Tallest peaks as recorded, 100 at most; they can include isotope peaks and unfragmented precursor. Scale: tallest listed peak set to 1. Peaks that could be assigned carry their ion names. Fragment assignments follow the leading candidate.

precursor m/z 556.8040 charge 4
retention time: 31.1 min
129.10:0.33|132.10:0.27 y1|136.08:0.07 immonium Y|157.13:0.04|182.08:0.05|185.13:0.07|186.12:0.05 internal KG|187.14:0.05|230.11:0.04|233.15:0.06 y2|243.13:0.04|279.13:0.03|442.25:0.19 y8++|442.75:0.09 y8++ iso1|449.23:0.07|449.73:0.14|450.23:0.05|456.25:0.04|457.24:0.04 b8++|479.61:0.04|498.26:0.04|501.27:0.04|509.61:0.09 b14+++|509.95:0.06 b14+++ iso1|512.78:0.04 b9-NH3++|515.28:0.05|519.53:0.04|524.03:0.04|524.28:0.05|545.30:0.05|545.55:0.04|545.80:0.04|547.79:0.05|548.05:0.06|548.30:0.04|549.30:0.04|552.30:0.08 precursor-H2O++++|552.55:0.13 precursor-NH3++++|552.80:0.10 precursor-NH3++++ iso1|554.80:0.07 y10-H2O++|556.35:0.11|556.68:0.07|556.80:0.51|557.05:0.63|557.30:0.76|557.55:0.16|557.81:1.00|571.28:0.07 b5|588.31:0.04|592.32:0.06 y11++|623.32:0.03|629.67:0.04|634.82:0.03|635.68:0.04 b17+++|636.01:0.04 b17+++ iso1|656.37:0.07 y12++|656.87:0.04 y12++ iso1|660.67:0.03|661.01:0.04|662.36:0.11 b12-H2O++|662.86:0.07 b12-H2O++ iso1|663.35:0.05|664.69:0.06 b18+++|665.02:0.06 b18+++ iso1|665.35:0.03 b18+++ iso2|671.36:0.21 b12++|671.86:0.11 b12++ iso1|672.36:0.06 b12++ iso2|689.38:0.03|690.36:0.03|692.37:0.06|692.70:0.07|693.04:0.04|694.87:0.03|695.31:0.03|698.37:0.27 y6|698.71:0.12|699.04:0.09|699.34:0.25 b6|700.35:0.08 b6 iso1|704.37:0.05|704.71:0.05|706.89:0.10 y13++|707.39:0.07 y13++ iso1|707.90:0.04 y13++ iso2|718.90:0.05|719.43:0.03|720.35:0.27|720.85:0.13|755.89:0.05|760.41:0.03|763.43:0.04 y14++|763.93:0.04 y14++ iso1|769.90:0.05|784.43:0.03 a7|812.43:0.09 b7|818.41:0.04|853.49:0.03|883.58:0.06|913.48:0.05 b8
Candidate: [Acetyl]-SDRLGQITKGKDGKSKYSTL [99%]
PTMs: acetylation on the N-terminus; Molecular formula: C95H162N28O33; Monoisotopic mass: 2223.1859 Da; Precursor error: +0.4 ppm; Protein match: Protein PRRC2B (PRRC2B, Q5JSZ5); Residues: 2-21; Neutral mass: 2223.187 Da; Stretches of unproven order: S1-G5, G10-D12, G13-K14, S15-Y17

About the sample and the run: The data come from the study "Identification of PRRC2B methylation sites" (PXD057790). The sample was prepared from Homo sapiens. Experimental condition: strain: HEK 293T; extract: chymotrypsin digest. Proteins were digested with chymotrypsin. Run on Q Exactive, fragmented with HCD.